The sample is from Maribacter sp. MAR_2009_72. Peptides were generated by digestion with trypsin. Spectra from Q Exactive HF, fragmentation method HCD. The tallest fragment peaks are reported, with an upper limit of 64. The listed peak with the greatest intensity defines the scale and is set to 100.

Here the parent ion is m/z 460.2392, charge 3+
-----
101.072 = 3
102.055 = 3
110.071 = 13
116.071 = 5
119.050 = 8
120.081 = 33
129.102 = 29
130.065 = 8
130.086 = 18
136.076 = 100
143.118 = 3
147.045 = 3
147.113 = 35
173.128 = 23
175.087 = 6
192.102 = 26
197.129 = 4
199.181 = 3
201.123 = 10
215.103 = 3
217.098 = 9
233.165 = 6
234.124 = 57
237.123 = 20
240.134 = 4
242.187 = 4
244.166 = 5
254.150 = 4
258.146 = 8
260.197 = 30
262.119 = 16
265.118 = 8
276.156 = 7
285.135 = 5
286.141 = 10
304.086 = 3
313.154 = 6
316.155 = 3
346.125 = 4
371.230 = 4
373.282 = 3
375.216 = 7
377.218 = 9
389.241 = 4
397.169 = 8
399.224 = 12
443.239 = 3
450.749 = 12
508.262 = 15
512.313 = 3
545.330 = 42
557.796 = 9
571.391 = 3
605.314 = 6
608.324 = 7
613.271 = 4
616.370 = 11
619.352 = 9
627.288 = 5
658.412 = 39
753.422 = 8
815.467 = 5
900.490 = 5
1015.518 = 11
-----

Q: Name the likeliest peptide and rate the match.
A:
#1 YTVDFHNILEK (confidence 99%)

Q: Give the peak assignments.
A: 136.076 is Imm-Y, 147.113 is y1, 120.081 is Imm-F, 129.102 is y1-18, 173.128 is internal TV-28, 237.123 is a2, 130.086 is y1-17, 508.262 is y8^2, 110.071 is Imm-H, 450.749 is y7^2, 1015.518 is y8, 616.370 is y5, 201.123 is internal TV, 557.796 is y9^2, 377.218 is y6^2, 753.422 is y6, 258.146 is y2-18, 265.118 is b2, 608.324 is y10^2, 276.156 is y2, 900.490 is y7, 285.135 is internal FH, 371.230 is y3-18, 389.241 is y3, 102.055 is Imm-E, 215.103 is internal VD

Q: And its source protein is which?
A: Cysteine--tRNA ligase (cysS, A0ABY0UNI0, Maribacter dokdonensis), residues 109 to 119; it is shared, with other genes numbering 1.

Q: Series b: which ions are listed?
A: b2.